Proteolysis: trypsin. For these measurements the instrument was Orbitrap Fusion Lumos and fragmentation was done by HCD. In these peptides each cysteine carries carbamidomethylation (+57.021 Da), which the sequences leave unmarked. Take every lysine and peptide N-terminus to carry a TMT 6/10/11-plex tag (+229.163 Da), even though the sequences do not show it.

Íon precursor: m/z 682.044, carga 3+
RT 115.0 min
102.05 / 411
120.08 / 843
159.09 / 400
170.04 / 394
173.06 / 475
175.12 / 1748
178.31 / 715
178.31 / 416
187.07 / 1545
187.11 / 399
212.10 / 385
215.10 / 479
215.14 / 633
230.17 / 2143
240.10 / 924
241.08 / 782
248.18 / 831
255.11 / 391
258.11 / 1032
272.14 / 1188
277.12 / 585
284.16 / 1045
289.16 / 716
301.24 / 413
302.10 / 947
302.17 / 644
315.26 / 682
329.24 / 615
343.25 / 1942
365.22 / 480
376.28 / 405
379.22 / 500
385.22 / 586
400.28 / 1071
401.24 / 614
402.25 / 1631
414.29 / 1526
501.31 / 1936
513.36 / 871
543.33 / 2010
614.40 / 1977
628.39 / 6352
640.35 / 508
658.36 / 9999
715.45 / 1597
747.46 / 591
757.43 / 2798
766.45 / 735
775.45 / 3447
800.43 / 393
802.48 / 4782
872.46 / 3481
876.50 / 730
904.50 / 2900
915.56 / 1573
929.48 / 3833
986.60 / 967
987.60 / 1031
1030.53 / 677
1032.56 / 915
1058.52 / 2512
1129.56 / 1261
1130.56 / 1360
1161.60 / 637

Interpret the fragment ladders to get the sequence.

Taking the precursor at m/z 682.044 with its charge of 3+, we get a neutral mass of 2043.110 Da.

The y ions, taken from the C-terminus, build up from water plus a proton (19.018):
y1 175.12: +156.10 = R
y2 289.16: +114.04 = N
y3 402.25: +113.09 = L/I
y4 501.31: +99.06 = V
y5 614.40: +113.09 = L/I
y6 715.45: +101.05 = T
y7 802.48: +87.03 = S
y8 915.56: +113.08 = L/I
y9 986.60: +71.04 = A
MH+ minus the last y ion: 1057.52 = a stretch that the mass alone does not identify

The b series goes from the N-terminus, and its starting value is a proton (1.007):
b1 343.25: +342.24 = L/I with the terminal +229.16
b2 414.29: +71.04 = A
b3 543.33: +129.04 = E
b4 658.36: +115.03 = D
b5 757.43: +99.07 = V
b6 872.46: +115.03 = D
b7 929.48: +57.02 = G
b8 1058.52: +129.04 = E
b9 1129.56: +71.04 = A

We match the spectrum to IAEDVDGEALSTLVLNR, calculated mass 2043.105 Da. Telling L from I takes more than these masses.

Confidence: confident
Fragment matches: 658.36 is b4, 802.48 is y7, 929.48 is b7, 872.46 is b6, 757.43 is b5, 1058.52 is b8, 230.17 is cleaved tag, 543.33 is b3, 614.40 is y5, 343.25 is b1, 501.31 is y4, 175.12 is y1, 402.25 is y3, 715.45 is y6, 915.56 is y8, 187.07 is internal-GE, 414.29 is b2, 1130.56 is b9+i, 1129.56 is b9, 272.14 is y2-NH3, 284.16 is internal-LST-H2O, 258.11 is internal-GEA, 987.60 is y9+i, 986.60 is y9, 302.10 is internal-DGE, 240.10 is internal-GEA-H2O, 289.16 is y2, 315.26 is a1, 1030.53 is a8, 302.17 is internal-LST, 215.14 is internal-TL, 401.24 is internal-STLV, 385.22 is y3-NH3, 640.35 is b4-H2O, 215.10 is internal-DV, 173.06 is internal-DG, 102.05 is imm E, 187.11 is internal-DV-CO